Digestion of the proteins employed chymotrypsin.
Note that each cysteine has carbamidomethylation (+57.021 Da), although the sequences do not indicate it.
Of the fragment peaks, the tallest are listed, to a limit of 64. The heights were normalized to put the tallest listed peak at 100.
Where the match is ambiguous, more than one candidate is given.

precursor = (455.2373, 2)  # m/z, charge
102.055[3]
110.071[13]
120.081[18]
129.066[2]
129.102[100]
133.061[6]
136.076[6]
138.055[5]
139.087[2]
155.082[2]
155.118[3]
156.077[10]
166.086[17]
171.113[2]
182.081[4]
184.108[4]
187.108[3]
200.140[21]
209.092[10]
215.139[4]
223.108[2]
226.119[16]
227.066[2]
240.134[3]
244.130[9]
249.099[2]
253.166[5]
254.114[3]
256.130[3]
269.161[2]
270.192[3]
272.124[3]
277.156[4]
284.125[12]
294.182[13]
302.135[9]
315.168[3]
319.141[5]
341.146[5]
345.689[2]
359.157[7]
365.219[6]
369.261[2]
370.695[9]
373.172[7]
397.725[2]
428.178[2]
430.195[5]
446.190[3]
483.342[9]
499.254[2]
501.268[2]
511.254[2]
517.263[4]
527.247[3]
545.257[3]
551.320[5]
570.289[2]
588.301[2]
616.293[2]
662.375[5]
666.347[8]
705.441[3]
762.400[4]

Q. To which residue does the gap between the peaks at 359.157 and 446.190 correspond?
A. With a residue mass of 87.032, serine (S) matches the gap of 87.033.

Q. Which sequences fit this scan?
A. DKDSVAKF
Assignment confidence: firm

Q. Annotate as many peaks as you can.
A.
- y(1), 166.086
- y(2), 294.182
- y(3), 365.219
- y(5), 551.320
- y(6), 666.347
- y(7)++, 397.725
- b(2), 244.130
- b(3), 359.157
- b(4), 446.190
- b(5), 545.257
- b(6), 616.293
- y(2)-NH3, 277.156
- b(2)-H2O, 226.119
- b(3)-H2O, 341.146
- b(4)-H2O, 428.178
- b(5)-H2O, 527.247
- a(5), 517.263
- a(6), 588.301
- internal DSV-H2O, 284.125
- internal DSV, 302.135
- internal DSVA, 373.172
- immonium F, 120.081

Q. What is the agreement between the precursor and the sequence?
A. -0.3 ppm, based on a calculated m/z of 455.2374.

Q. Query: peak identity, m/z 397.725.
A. The signal at m/z 397.725 is annotated y(7)++: the last 7 residues (KDSVAKF), charge 2+.

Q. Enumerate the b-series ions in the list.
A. b2, b3, b4, b5 and b6.